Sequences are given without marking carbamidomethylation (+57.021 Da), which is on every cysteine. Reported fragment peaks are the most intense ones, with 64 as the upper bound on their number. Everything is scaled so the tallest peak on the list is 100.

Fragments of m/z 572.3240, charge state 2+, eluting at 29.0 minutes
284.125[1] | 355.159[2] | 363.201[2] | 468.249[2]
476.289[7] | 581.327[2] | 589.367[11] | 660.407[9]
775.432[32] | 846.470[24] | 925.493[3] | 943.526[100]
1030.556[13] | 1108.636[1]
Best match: LSPADALLSTR
Probability correct: 0.99
Lower-ranked matches: n/a
Formula: C49H86N14O17
Calculated mass: 1142.6295 Da
Intensity explained: 96%
Bond coverage: 8 of 10
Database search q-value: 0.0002
Observed mass: 1142.633 Da
Order not fixed by the main ion series: S9-R11
Marked peaks:
284.125[1] (PAD internal) | 355.159[2] (?) | 363.201[2] (y3) | 468.249[2] (PADAL internal)
476.289[7] (y4) | 581.327[2] (?) | 589.367[11] (y5) | 660.407[9] (y6)
775.432[32] (y7) | 846.470[24] (y8) | 925.493[3] (?) | 943.526[100] (y9)
1030.556[13] (y10) | 1108.636[1] (?)

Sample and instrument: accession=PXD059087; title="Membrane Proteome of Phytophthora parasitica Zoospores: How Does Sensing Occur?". Organism: Phytophthora nicotianae. The study asks which membrane proteins of Phytophthora parasitica zoospores could mediate environmental sensing, and whether they are polarized between flagella and cell body. Flagella and cell bodies were separated by vortexing, enriched for membrane proteins, gel-fractionated into bands and analysed by label-free LC-MS/MS in four biological replicates per fraction. Protein cleavage by trypsin. Spectra were acquired on timsTOF Pro.